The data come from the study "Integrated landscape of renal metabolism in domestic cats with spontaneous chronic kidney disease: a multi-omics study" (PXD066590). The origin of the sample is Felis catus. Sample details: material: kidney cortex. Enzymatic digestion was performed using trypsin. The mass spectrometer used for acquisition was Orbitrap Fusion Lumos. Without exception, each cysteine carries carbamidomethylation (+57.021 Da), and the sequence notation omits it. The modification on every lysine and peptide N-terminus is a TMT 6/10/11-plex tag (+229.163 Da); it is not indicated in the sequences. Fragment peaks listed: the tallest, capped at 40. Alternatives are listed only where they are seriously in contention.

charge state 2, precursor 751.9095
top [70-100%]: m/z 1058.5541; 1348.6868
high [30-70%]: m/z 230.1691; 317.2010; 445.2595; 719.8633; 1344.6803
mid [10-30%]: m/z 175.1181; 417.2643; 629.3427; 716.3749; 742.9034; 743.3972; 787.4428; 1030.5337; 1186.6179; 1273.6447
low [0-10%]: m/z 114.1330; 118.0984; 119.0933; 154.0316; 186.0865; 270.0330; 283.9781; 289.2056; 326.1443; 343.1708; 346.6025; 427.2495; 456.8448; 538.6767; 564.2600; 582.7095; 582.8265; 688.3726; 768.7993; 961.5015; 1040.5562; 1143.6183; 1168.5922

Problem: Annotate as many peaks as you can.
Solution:
175.1181  y1 +R
787.4428  y5
1186.6179  y9
317.2010  b1 +S
445.2595  b2 +Q
716.3749  b5 +SSP
1058.5541  b7 +WR
427.2495  b2-H2O
289.2056  a1
417.2643  a2
742.9034  precursor-H2O++
743.3972  precursor-NH3++
230.1691  whole tag

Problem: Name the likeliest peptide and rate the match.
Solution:
  SQSSPWRNRR (95%)

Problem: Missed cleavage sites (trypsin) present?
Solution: 2 missed: after R7 and R9.

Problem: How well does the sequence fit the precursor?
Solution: Calculated m/z: 751.9105; error: -1.4 ppm.

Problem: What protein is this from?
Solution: Transmembrane protein 40 (MXI1, A0ABI7X576), residues 59 to 68.

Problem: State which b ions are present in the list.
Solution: b1, b2, b5 and b7.